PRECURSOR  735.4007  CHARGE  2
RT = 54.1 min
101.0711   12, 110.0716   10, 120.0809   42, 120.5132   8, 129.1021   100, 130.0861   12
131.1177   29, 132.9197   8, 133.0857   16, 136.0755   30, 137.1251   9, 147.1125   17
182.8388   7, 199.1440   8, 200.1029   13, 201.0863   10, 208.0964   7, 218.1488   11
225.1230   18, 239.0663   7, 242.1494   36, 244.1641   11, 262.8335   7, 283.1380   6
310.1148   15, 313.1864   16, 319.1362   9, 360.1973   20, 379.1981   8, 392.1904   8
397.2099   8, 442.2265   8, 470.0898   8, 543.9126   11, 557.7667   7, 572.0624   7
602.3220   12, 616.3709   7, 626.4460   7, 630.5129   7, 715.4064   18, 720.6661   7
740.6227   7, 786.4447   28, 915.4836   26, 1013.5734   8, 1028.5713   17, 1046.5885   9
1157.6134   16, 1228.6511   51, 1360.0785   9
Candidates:
  LQAEIEALK[Glutaryl]GQR (prob. 90%)
Modifications: glutarylation on K9 | Molecular formula: C63H108N18O22 | Calculated mass: 1468.7886 Da | Matched intensity: 35% | Bonds covered: 8 of 11 | Species: Mus musculus | Measured neutral mass: 1468.787 Da | Residues whose order the peaks leave open: L1-Q2, G10-R12
Peak assignments: Imm-Q (101.0711), b2-17 (225.1230), b2 (242.1494), b3 (313.1864), y3 (360.1973), b4 (442.2265), y4 (602.3220), y5 (715.4064), y6 (786.4447), y7 (915.4836), y8 (1028.5713), y9 (1157.6134), y10 (1228.6511)

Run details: The origin of the sample is Mus musculus. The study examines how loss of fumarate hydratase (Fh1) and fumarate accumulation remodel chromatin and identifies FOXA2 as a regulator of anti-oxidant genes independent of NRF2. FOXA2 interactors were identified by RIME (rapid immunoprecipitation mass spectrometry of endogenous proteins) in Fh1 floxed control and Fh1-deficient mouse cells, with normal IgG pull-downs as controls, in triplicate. Experimental condition: strain: Fh1fl/fl cell line; material: cells; genotype: wild type (Fh1 floxed); time: 48 hours culture; extract: RIME immunoprecipitation, on-bead tryptic digest. The enzyme used for digestion was trypsin. MS2 spectra: HCD, acquired on Q Exactive HF.